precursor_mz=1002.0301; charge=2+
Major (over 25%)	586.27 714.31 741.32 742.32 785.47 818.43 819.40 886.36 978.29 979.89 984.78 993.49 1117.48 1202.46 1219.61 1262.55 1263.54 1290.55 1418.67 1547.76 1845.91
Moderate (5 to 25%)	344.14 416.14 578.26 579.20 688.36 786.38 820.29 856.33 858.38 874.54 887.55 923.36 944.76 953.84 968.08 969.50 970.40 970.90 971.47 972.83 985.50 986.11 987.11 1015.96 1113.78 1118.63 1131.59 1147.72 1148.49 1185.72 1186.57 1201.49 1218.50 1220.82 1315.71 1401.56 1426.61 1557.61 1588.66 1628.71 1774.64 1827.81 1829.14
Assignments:
741.32 → y4
1262.55 → b9
785.47 → b5
586.27 → b3
714.31 → b4
1117.48 → y7
886.36 → b6
578.26 → y3
970.40 → y6
344.14 → b1
856.33 → y5
1118.63 → y7+i
1218.50 → y8
1201.49 → y8-NH3
858.38 → a6
786.38 → b5+i
Candidates, best first: {"[TMT6plex]-NIEQATFNDYMAK[TMT6plex]": "very strong"}
Modifications: a TMT 6/10/11-plex tag on the N-terminus and a TMT 6/10/11-plex tag on K13
Chemical formula: C83[13C]8H141N19[15N]2O27S
Mass error: +11.0 ppm
Bond coverage: 9 of 12
Species: Escherichia coli
Observed mass: 2002.046 Da
Stretches of unproven order: I2-E3, M11-K13

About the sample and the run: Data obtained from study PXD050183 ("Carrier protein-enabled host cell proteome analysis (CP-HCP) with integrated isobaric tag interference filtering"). Taxon: Escherichia coli. Recorded for this sample: strain: DH5-alpha; material: cell lysate digest; medium: LB broth. The protease used was trypsin. For these measurements the instrument was Orbitrap Fusion and fragmentation was done by CID. Fragment tolerance: 0.5 m/z.